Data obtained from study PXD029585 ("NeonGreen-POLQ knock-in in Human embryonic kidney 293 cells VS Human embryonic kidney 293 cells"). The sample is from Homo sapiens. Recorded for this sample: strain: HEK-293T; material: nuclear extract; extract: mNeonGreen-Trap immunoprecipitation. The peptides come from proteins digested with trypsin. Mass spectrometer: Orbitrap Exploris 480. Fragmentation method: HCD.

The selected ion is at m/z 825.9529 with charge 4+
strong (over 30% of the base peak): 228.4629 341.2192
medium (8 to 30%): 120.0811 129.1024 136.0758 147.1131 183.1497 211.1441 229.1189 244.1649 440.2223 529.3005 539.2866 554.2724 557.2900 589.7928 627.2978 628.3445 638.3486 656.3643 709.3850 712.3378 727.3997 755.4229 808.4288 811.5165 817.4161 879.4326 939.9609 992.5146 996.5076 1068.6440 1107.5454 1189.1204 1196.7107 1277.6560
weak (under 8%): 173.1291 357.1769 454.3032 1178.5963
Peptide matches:
- VAHGALSDGAIDAVETQKDLLGASGLMLLLPPK (0.90)
Modified residues: none
Theoretical neutral mass: 3299.7799 Da
Intensity explained: 59%
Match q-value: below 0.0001
Protein: Germinal-center associated nuclear protein (MCM3AP, O60318)
Location: 1431-1463
Species: Homo sapiens
Annotated peaks:
y1-H2O: 129.1024
y1: 147.1131
int LP-CO: 183.1497
int LP: 211.1441
int ID: 229.1189
y2: 244.1649
y3: 341.2192
int DGAI: 357.1769
b10 2+: 440.2223
y4: 454.3032
b12 2+: 554.2724
b13 2+: 589.7928
y7: 811.5165
b10: 879.4326
b19 2+: 939.9609
b11: 992.5146
b20 2+: 996.5076
y10: 1068.6440
b12: 1107.5454
b13: 1178.5963
b25 2+: 1189.1204
y12: 1196.7107
b14: 1277.6560